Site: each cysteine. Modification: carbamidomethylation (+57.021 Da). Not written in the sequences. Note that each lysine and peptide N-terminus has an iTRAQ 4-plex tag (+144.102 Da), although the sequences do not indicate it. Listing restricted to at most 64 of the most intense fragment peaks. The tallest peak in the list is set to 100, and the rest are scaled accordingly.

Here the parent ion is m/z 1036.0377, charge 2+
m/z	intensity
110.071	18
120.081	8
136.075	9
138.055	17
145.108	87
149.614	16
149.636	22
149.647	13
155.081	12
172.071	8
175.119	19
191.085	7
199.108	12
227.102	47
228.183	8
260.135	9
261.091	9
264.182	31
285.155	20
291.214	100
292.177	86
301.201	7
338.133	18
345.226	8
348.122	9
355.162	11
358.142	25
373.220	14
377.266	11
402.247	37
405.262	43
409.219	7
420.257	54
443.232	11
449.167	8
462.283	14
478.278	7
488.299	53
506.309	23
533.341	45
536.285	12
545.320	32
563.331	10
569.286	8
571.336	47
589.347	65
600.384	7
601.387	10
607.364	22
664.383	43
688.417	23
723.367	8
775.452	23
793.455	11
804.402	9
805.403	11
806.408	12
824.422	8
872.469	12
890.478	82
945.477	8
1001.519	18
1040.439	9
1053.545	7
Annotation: 291.214 (y(1)), 420.257 (y(2)), 533.341 (y(3)), 664.383 (y(4)), 890.478 (y(6)), 292.177 (b(1)), 405.262 (b(2)), 506.309 (b(3)), 607.364 (b(4)), 793.455 (b(6)), 1053.545 (b(8)), 402.247 (y(2)-H2O), 872.469 (y(6)-H2O), 1001.519 (y(7)-NH3), 488.299 (b(3)-H2O), 589.347 (b(4)-H2O), 688.417 (b(5)-H2O), 775.452 (b(6)-H2O), 264.182 (a(1)), 377.266 (a(2)), 199.108 (internal-PE-CO), 227.102 (internal-PE), 261.091 (internal-ME), 348.122 (internal-SME), 355.162 (internal-EQP), 358.142 (internal-PEM), 120.081 (imm(F)), 145.108 (intact tag)
Proposed peptides:
1) FLTTVSMEQPEMLEK	99%
Formula: C86[13C]6H151N19[15N]2O28S2 | Cleavages seen: 11 of 14 | Protein: Glutathione S-transferase kappa 1 (Gstk1, Q9DCM2) | Protein positions: 102-116 | Order not shown by the fragments: V5-S6, M7-E8, P10-E11

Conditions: Organism of origin: Mus musculus. Experimental condition: material: sperm; itraq mix: Cmtm4 knockout and wild type. The proteins were cleaved with trypsin. MS/MS acquired on Q Exactive.